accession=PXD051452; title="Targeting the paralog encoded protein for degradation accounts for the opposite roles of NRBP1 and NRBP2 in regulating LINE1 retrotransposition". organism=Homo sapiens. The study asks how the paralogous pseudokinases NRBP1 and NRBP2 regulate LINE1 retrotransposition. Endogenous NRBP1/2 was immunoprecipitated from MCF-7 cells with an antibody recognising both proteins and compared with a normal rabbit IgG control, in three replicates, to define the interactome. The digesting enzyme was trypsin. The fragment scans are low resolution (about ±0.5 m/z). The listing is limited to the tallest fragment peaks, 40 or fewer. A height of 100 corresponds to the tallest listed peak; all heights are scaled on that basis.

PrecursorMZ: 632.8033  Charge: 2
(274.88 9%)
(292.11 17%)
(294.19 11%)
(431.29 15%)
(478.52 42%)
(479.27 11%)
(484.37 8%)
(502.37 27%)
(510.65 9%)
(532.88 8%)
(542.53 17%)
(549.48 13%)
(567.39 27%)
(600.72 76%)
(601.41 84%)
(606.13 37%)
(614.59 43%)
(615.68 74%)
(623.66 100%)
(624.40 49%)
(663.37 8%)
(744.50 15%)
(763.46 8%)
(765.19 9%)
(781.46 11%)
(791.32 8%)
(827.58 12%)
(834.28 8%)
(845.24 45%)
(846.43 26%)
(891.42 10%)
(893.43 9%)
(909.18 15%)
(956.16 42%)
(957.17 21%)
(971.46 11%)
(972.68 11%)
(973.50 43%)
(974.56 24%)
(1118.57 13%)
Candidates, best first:
- YQQTLEAHM(ox)K: confident, 99%
Chemical formula: C54H85N15O18S
Theoretical neutral mass: 1263.5918 Da
Explained intensity: 38%
Cleavages seen: 7 of 9
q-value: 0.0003
Observed mass: 1263.592 Da
Order not shown by the fragments: Y1-Q2, L5-E6
Assigned peaks: {"b2": 292.11, "y2": 294.19, "y3": 431.29, "y4-H2O": 484.37, "y4": 502.37, "y9-H2O++": 542.53, "prec-H2O++": 623.66, "y6": 744.50, "b6": 763.46, "b7": 834.28, "y7": 845.24, "y7 iso1": 846.43, "b8": 971.46, "y8": 973.50, "y8 iso1": 974.56, "b9": 1118.57}